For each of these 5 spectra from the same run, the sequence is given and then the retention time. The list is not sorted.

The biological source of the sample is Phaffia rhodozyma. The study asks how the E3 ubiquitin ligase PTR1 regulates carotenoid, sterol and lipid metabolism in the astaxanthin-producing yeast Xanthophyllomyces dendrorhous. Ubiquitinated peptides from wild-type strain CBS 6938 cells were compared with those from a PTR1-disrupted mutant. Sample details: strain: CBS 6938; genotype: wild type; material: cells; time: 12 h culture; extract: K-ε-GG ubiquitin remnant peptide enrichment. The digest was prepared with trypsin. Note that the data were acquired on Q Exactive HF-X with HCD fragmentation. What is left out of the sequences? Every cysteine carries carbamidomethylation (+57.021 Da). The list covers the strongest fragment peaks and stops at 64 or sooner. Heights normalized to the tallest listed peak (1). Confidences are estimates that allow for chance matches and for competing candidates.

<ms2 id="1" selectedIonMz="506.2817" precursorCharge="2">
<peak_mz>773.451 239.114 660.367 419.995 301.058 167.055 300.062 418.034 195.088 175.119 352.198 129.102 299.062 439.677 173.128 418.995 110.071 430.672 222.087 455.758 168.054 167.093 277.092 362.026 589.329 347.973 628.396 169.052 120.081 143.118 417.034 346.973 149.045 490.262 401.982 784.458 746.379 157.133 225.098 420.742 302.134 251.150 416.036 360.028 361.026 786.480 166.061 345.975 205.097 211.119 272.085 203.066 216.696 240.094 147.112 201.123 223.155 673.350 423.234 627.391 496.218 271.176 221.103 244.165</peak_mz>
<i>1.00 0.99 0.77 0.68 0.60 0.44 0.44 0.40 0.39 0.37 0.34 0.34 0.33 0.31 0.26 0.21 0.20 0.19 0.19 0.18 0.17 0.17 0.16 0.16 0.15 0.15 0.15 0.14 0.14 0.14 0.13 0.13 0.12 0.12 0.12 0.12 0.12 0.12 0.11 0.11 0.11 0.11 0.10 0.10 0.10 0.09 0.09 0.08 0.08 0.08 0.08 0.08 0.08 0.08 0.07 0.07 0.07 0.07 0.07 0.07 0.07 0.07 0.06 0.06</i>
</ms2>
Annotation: 175.119 [y1 +R]; 490.262 [y4 +VSE]; 589.329 [y5 +V]; 660.367 [y6 +A]; 773.451 [y7 +L]; 455.758 [y8++ +H]; 239.114 [b2 +TH]; 352.198 [b3 +L]; 423.234 [b4 +A]; 221.103 [b2-H2O]; 211.119 [a2]; 110.071 [immonium H]
Plausible peptides: {"THLAVVSER": 0.99}
Retention time: 23.1 min

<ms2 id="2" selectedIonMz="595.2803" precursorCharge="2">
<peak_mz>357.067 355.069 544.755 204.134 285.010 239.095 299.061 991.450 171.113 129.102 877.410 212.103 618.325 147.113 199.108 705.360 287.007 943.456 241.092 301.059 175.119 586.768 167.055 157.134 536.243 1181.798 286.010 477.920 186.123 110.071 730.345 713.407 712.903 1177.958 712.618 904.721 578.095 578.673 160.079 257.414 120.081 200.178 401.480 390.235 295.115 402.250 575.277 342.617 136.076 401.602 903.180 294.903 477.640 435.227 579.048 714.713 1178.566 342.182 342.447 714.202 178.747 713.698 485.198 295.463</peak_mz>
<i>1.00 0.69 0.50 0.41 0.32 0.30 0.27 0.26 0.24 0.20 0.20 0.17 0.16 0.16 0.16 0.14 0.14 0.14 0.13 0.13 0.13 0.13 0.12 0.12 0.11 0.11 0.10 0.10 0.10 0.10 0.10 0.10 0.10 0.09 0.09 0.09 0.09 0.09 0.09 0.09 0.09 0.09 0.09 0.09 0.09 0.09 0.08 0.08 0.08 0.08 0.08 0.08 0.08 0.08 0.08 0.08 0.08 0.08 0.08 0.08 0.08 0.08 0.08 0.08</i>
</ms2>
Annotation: 147.113 [y1 +K]; 204.134 [y2 +G]; 390.235 [y4 +SV]; 618.325 [y6 +PM]; 705.360 [y7 +S]; 877.410 [y9 +GD]; 991.450 [y10 +N]; 544.755 [y11++ +P]; 199.108 [b2 +TP]; 485.198 [b5 +NGD]; 129.102 [y1-H2O]; 186.123 [y2-H2O]; 536.243 [y11-NH3++]; 171.113 [a2]; 586.768 [precursor-NH3++]
Plausible peptides: {"TPNGDSPMSVGK": 0.99}
Retention time: 27.3 min

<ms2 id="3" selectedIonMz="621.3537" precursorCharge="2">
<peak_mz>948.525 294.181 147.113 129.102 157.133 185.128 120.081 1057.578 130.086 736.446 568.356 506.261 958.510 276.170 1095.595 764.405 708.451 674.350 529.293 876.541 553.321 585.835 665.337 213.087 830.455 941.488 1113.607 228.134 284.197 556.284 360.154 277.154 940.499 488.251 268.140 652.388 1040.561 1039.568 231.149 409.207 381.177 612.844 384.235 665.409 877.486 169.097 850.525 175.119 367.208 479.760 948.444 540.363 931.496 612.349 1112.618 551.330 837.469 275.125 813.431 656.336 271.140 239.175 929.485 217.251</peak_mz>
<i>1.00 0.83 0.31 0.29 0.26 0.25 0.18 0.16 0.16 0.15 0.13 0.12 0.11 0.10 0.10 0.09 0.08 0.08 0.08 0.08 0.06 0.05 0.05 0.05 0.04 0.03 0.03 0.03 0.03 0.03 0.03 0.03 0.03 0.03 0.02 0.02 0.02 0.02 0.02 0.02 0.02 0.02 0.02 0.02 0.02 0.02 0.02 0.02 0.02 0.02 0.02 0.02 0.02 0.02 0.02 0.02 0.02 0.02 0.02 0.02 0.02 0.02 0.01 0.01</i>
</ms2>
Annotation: 147.113 [y1 +K]; 294.181 [y2 +F]; 409.207 [y3 +D]; 506.261 [y4 +P]; 674.350 [y6 +PA]; 830.455 [y7 +R]; 958.510 [y8 +Q]; 479.760 [y8++]; 1057.578 [y9 +V]; 529.293 [y9++]; 585.835 [y10++ +L]; 185.128 [b2 +AL]; 284.197 [b3 +V]; 568.356 [b5 +QR]; 665.409 [b6 +P]; 736.446 [b7 +A]; 948.525 [b9 +PD]; 1095.595 [b10 +F]; 129.102 [y1-H2O]; 130.086 [y1-NH3]; 277.154 [y2-NH3]; 488.251 [y4-H2O]; 656.336 [y6-H2O]; 813.431 [y7-NH3]; 940.499 [y8-H2O]; 941.488 [y8-NH3]; 1039.568 [y9-H2O]; 1040.561 [y9-NH3]; 551.330 [b5-NH3]; 276.170 [b5-NH3++]; 931.496 [b9-NH3]; 157.133 [a2]; 540.363 [a5]; 708.451 [a7]; 612.349 [precursor-H2O++]; 612.844 [precursor-NH3++]; 169.097 [internal-PA]; 213.087 [internal-PD]; 228.134 [internal-VQ]; 360.154 [internal-PDF]; 381.177 [internal-PAPD]; 384.235 [internal-VQR]; 120.081 [immonium F]
Plausible peptides: {"ALVQRPAPDFK": 0.99}
Retention time: 40.3 min

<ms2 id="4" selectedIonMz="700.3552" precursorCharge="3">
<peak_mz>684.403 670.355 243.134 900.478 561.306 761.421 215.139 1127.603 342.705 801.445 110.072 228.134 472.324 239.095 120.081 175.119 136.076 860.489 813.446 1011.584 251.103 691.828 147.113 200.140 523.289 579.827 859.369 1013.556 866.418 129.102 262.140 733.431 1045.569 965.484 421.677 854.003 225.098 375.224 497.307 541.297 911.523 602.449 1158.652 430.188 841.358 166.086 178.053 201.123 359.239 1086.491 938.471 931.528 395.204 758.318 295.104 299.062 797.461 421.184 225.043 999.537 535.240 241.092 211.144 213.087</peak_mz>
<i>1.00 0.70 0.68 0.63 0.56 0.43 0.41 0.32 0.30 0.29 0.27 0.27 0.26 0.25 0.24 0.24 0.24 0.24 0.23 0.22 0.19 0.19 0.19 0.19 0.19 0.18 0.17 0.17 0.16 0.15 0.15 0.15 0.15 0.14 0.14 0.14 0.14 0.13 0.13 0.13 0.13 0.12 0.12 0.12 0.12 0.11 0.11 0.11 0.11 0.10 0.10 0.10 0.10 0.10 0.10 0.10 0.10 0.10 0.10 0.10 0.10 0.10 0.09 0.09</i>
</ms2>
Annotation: 175.119 [y1 +R]; 359.239 [y3 +LA]; 472.324 [y4 +I]; 684.403 [y6 +PD]; 342.705 [y6++]; 813.446 [y7 +E]; 900.478 [y8 +S]; 1013.556 [y9 +L]; 1127.603 [y10 +N]; 251.103 [b2 +YS]; 758.318 [b6]; 859.369 [b7 +T]; 430.188 [b7++]; 1086.491 [b9 +IN]; 841.358 [b7-H2O]; 421.184 [b7-H2O++]; 421.677 [b7-NH3++]; 535.240 [b9-NH3++]; 110.072 [immonium H]; 136.076 [immonium Y]
Plausible peptides: {"YSHQQNTINLSEPDILAR": 0.99}
Probably mixed in: EIINAVSIPVM(ox)AK [z=2] - 147.113 [y1]; 243.134 [b2]; 541.297 [b5]; 561.306 [y5]; 761.421 [y7]; 860.489 [y8]; 931.528 [y9]; 1045.569 [y10]; 1158.652 [y11]
Retention time: 75.2 min

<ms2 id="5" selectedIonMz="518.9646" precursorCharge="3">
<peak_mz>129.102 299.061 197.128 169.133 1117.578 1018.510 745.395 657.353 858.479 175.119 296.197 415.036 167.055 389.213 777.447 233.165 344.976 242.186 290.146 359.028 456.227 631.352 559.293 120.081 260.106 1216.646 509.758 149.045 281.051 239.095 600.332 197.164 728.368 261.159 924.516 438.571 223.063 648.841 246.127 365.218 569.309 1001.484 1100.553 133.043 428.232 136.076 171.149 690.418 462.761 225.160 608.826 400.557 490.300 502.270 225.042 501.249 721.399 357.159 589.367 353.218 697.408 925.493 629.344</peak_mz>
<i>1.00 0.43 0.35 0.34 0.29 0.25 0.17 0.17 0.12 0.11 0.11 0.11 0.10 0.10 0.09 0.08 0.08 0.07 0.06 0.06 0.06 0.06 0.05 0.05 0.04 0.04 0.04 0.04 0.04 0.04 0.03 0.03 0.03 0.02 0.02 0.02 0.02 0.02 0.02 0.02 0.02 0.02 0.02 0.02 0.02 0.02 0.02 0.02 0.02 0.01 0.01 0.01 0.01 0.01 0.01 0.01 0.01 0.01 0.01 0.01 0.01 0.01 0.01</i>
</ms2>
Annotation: 175.119 [y1 +R]; 290.146 [y2 +D]; 389.213 [y3 +V]; 631.352 [y4 +K(gg)]; 745.395 [y5 +N]; 858.479 [y6 +I]; 1018.510 [y7 +C]; 509.758 [y7++]; 1117.578 [y8 +V]; 559.293 [y8++]; 1216.646 [y9 +V]; 608.826 [y9++]; 657.353 [y10++ +P]; 438.571 [y10+++]; 721.399 [y11++ +K]; 242.186 [b2 +IK]; 697.408 [b6]; 728.368 [y5-NH3]; 1001.484 [y7-NH3]; 501.249 [y7-NH3++]; 1100.553 [y8-NH3]; 648.841 [y10-NH3++]; 225.160 [b2-NH3]; 296.197 [internal-PVV]; 456.227 [internal-PVVC]; 569.309 [internal-PVVCI]; 133.043 [immonium C(cam)]
Plausible peptides: {"IKPVVCINK(gg)VDR": 0.99}
Retention time: 40.1 min